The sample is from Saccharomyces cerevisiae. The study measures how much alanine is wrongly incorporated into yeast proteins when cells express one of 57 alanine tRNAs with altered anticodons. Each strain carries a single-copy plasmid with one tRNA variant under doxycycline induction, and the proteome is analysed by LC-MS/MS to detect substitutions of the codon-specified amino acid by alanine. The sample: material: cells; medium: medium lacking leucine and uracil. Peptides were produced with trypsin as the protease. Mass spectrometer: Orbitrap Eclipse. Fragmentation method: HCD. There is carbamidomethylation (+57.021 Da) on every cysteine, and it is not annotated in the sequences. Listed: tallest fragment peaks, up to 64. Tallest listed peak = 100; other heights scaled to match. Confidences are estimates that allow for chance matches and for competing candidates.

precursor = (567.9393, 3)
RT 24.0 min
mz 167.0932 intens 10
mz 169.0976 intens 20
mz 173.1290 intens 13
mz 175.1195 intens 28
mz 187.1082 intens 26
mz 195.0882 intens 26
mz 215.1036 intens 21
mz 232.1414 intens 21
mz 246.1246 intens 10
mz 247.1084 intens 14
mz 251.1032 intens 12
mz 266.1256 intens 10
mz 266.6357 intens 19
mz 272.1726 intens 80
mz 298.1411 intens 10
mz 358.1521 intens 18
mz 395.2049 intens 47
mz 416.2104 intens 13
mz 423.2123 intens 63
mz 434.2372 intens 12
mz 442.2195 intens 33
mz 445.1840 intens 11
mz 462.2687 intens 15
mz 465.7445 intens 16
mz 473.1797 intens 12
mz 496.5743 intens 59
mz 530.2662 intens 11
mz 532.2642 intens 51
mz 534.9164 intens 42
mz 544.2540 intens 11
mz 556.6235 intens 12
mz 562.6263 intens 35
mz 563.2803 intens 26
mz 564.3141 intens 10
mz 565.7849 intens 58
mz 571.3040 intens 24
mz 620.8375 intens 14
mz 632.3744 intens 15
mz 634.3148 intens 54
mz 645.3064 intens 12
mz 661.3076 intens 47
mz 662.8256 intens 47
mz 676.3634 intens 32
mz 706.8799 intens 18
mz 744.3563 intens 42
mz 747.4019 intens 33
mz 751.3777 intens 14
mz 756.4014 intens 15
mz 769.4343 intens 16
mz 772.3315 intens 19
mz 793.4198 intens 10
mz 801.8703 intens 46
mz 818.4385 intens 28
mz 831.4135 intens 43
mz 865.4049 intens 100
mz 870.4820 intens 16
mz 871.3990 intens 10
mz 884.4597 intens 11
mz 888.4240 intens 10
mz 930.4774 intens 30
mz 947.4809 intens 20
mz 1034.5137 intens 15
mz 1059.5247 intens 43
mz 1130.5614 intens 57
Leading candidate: VDYGHAEVK[Acetyl]EHYGR (99%)
Modified residues: acetylation on K9 | Elemental formula: C75H108N22O24 | Error: +3.2 ppm | Matched intensity: 57% | Cleavages seen: 13 of 13 | Source protein: Glutamate synthase [NADH] (GLT1, Q12680) | Species: Saccharomyces cerevisiae | Measured neutral mass: 1700.796 Da
Matched peaks:
ion	m/z
y12+++	496.5743
y9++	565.7849
y9	1130.5614
y10++	634.3148
y4	532.2642
y11++	662.8256
y5	661.3076
y3	395.2049
y13++	801.8703
y8	1059.5247
y6	831.4135
y13+++	534.9164
y12++	744.3563
y11+++	442.2195
y7	930.4774
y1	175.1195
a2	187.1082
int. GH	195.0882
b2	215.1036
y2	232.1414
y4++	266.6357
b7	772.3315
int. YGH	358.1521
y7++	465.7445
y6++	416.2104
b11-H2O++	645.3064
int. DYGH	473.1797
y8++	530.2662
int. GHA	266.1256
int. GH-CO	167.0932
b8	871.3990